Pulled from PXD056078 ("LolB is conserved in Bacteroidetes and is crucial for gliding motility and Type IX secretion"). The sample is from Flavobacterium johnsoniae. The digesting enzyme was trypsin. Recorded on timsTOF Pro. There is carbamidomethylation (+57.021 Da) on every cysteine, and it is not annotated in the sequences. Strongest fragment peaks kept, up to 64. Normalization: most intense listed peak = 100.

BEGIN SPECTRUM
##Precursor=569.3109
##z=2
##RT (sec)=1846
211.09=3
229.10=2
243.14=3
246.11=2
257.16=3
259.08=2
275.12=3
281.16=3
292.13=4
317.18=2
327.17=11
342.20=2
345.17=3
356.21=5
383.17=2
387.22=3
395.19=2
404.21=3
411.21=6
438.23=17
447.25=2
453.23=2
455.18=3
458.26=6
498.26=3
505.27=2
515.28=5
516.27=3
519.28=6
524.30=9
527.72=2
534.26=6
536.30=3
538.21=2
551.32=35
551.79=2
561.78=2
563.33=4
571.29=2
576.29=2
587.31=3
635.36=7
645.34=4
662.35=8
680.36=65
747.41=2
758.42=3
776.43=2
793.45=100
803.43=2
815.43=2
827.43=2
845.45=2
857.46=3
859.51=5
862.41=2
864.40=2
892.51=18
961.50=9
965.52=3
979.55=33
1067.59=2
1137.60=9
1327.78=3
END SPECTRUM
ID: ASSVLEIYQK 0.99
Modified residues: none
Formula: C51H84N12O17
Theoretical neutral mass: 1136.6077 Da
Matched intensity: 68%
Bonds covered: 6 of 9
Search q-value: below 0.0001
Neutral mass: 1136.607 Da
Order taken from the database: A1-S2, Y8-K10
What each peak is:
243.14 → internal LE
246.11 → b3
257.16 → y2-H2O
292.13 → internal YQ
327.17 → b4-H2O
342.20 → internal VLE
387.22 → internal SSVL
438.23 → y3
458.26 → b5
519.28 → internal LEIY
551.32 → y4
587.31 → b6
662.35 → y5-H2O
680.36 → y5
776.43 → y6-NH3
793.45 → y6
845.45 → b8-H2O
892.51 → y7
979.55 → y8